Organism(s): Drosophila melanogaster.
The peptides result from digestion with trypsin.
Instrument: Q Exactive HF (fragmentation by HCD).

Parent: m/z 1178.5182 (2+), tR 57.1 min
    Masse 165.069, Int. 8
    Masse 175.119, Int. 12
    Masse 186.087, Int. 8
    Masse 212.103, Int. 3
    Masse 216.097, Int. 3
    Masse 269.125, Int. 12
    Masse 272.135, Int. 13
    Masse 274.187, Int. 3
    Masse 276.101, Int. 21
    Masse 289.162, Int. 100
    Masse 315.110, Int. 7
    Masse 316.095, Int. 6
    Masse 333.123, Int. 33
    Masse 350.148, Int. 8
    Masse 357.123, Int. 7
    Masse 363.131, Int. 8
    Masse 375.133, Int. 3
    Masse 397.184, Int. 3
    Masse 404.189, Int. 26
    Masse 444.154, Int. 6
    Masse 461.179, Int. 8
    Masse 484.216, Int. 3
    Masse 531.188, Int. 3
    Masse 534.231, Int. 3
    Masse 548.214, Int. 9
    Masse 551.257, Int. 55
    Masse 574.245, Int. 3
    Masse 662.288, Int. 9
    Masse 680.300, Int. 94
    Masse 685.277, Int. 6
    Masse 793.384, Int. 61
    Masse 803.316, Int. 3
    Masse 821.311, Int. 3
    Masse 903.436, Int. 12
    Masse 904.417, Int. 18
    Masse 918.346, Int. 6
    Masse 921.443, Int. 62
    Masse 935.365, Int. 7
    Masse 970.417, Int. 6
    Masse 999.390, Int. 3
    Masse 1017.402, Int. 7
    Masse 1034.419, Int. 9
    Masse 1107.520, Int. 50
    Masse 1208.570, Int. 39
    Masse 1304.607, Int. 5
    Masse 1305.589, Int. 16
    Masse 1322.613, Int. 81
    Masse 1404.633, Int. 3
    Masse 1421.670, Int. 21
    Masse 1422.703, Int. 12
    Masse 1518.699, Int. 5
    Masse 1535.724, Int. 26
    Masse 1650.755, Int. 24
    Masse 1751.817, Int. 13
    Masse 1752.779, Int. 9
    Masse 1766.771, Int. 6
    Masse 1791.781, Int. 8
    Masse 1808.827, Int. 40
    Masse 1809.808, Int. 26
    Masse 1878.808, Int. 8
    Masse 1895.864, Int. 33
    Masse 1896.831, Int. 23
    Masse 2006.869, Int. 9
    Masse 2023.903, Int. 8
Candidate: NAM(+15.99)QSGTDNVNTWQIEFDNR
Confidence: almost certain
Competing matches: none in contention
Modifications: oxidation on M3
Molecular formula: C97H146N30O37S
Matched intensity: 86%
Cleavages seen: 17 of 19
Neutral mass: 2355.022 Da
Order taken from the database: N1-A2, G6-T7
Peaks accounted for: 175.119: y1, 186.087: b2, 216.097: QS internal, 269.125: b3-64, 272.135: y2-17, 276.101: M(+15.99)Q internal, 289.162: y2, 315.110: b3-18, 316.095: b3-17, 333.123: b3, 363.131: M(+15.99)QS internal, 397.184: b4-64, 404.189: y3, 444.154: b4-17, 461.179: b4, 484.216: b5-64, 531.188: b5-17, 534.231: y4-17, 548.214: b5, 551.257: y4, 662.288: y5-18, 680.300: y5, 793.384: y6, 821.311: b8, 903.436: y7-18, 904.417: y7-17, 921.443: y7, 970.417: b10-64, 1017.402: b10-17, 1034.419: b10, 1107.520: y8, 1208.570: y9, 1304.607: y10-18, 1305.589: y10-17, 1322.613: y10, 1421.670: y11, 1518.699: y12-17, 1535.724: y12, 1650.755: y13, 1791.781: y15-17, 1808.827: y15, 1895.864: y16, 2006.869: y17-17, 2023.903: y17